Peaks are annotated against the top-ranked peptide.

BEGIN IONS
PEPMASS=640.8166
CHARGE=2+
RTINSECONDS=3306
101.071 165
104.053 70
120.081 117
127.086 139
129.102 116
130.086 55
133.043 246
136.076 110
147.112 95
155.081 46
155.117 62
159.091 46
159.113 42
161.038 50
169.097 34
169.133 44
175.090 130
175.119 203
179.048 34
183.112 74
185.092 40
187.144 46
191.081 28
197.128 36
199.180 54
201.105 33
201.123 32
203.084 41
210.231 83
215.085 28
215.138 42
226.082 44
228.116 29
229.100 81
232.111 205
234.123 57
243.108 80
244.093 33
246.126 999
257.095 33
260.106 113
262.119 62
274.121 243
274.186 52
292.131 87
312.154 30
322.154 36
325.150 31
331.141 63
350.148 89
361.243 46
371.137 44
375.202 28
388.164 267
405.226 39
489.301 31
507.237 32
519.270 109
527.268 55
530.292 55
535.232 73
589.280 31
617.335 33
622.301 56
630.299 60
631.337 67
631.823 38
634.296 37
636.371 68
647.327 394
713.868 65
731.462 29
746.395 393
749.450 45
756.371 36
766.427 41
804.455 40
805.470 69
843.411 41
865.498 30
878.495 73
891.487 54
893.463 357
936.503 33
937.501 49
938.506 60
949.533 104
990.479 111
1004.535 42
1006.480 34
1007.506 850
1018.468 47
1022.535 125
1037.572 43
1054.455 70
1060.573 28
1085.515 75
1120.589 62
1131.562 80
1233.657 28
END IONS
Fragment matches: {"y1 +R": 175.119, "y2 +V": 274.186, "y3 +M": 405.226, "y4 +N": 519.270, "y5 +Q": 647.327, "y6 +V": 746.395, "y7 +F": 893.463, "y8 +N": 1007.506, "y9 +L": 1120.589, "b2 +C[Carbamidomethyl]L": 274.121, "b3 +N": 388.164, "b4 +F": 535.232, "b5 +V": 634.296, "y5-NH3": 630.299, "y8-NH3": 990.479, "b3-NH3": 371.137, "a1": 133.043, "a2": 246.126, "a4": 507.237, "internal NF-CO": 234.123, "internal QN": 243.108, "internal NF": 262.119, "internal LNF": 375.202, "imm Q": 101.071, "imm M": 104.053, "imm F": 120.081}
Best match: C[Carbamidomethyl]LNFVQNMVR
Confidence in the match: firm
Modifications: carbamidomethylation on C1
Formula: C54H89N17O15S2
Bonds covered: 9 of 9
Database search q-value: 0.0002

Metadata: Taxonomy: Actinia fragacea. Conditions of this sample: material: nematocysts; extract: SDT buffer protein extract, trypsin digest. Digestion of the proteins employed trypsin. The spectra were recorded on Q Exactive HF.